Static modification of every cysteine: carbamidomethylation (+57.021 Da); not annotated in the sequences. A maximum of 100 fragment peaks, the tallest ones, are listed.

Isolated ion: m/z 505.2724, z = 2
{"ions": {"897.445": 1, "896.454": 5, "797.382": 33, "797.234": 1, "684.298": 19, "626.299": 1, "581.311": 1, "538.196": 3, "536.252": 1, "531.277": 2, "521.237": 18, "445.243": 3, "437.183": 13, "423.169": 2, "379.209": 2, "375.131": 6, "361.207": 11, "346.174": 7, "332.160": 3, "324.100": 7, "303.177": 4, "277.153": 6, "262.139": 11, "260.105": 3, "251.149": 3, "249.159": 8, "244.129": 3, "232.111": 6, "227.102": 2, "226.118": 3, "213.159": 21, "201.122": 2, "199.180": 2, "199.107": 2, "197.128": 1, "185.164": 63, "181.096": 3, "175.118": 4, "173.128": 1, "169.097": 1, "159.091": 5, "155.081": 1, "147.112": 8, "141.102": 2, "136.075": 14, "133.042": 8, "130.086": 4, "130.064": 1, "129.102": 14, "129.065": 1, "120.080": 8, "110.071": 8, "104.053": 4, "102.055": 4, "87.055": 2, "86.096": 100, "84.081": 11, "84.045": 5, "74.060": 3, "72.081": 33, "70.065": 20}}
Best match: LVLYCVDK (0.99)
Calculated mass: 1008.5314 Da | Error: -1.1 ppm | Intensity explained: 79% | Cleavages seen: 7 of 7 | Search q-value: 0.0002 | Protein: PAT complex subunit CCDC47 (MEDL_14961, A0A8S3QXI2) | Species: Mytilus edulis
Fragment matches: 147.112 [y1], 262.139 [y2], 361.207 [y3], 521.237 [y4], 684.298 [y5], 797.382 [y6], 896.454 [y7], 213.159 [b2], 129.102 [y1-18], 130.086 [y1-17], 244.129 [y2-18], 185.164 [a2], 232.111 [CV-28 internal], 249.159 [LY-28 internal], 260.105 [CV internal], 277.153 [LY internal], 324.100 [YC internal], 375.131 [CVD internal], 423.169 [YCV internal], 437.183 [LYC internal], 536.252 [VLYC internal], 538.196 [YCVD internal], 72.081 [immonium V], 84.081 [immonium K-17], 86.096 [immonium L/I], 133.042 [immonium C(cam)], 136.075 [immonium Y]

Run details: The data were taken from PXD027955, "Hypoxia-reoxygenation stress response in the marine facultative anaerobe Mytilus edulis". The sample was taken from Mytilus edulis. The protease here was trypsin. The peptides were measured on Q Exactive.